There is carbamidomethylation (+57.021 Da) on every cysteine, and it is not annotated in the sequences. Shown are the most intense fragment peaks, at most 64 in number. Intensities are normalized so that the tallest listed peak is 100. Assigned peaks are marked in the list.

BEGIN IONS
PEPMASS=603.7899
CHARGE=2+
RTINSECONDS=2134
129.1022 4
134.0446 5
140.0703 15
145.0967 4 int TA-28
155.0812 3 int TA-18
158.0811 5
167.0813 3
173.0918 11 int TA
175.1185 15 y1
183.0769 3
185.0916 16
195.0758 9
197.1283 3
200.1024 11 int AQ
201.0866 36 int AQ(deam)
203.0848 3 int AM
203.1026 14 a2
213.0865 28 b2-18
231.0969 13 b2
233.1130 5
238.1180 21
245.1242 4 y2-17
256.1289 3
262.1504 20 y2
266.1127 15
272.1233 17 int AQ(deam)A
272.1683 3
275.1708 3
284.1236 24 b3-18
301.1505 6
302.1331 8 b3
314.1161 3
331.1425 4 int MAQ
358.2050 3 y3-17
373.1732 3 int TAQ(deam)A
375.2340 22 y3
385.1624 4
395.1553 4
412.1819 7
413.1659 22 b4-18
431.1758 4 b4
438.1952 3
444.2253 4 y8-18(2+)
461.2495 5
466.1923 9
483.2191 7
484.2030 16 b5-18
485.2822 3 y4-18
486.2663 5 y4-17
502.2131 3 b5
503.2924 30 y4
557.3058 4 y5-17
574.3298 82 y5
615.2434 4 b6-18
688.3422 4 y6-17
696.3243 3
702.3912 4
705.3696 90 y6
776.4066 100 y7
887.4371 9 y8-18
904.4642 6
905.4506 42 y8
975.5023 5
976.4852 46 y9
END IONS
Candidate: ETAQ(deam)AMAQLSR
Assignment confidence: 0.99
Modifications: deamidation on Q4; Elemental formula: C48H83N15O19S; Bond coverage: 9 of 10; Protein: Exostosin-2 (EXT2, Q93063); Location: 169-179; Organism: Homo sapiens; Observed mass: 1205.565 Da; Stretches of unproven order: E1-T2

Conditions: Sample organism: Homo sapiens. Enzymatic digestion was performed using trypsin. Note that fragmentation was by HCD.